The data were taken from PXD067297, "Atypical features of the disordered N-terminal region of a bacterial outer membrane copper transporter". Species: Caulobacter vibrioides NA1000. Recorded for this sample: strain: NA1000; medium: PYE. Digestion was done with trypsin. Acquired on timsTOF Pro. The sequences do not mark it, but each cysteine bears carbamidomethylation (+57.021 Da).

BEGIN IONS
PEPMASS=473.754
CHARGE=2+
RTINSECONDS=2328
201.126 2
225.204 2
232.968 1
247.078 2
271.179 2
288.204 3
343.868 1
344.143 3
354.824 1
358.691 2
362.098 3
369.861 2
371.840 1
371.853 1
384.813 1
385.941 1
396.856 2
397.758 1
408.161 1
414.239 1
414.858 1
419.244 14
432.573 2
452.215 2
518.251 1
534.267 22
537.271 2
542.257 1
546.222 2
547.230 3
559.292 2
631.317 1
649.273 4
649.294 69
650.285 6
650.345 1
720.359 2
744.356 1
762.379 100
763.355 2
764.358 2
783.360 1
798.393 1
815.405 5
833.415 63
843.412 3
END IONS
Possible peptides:
- LALDDMLR (99%)
Molecular formula: C40H71N11O13S; Theoretical neutral mass: 945.4954 Da; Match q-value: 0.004; Protein match: TonB dependent receptor (CCNA_03615, A0A0H3CDK2); Residues: 80-87; Species: Caulobacter vibrioides; Observed mass: 945.493 Da; Order not fixed by the main ion series: L7-R8
Fragment annotation: 288.204 = y2 | 419.244 = y3 | 534.267 = y4 | 649.294 = y5 | 762.379 = y6 | 833.415 = y7 | 815.405 = y7-18 | 344.143 = internal-LDD | 362.098 = internal-DDM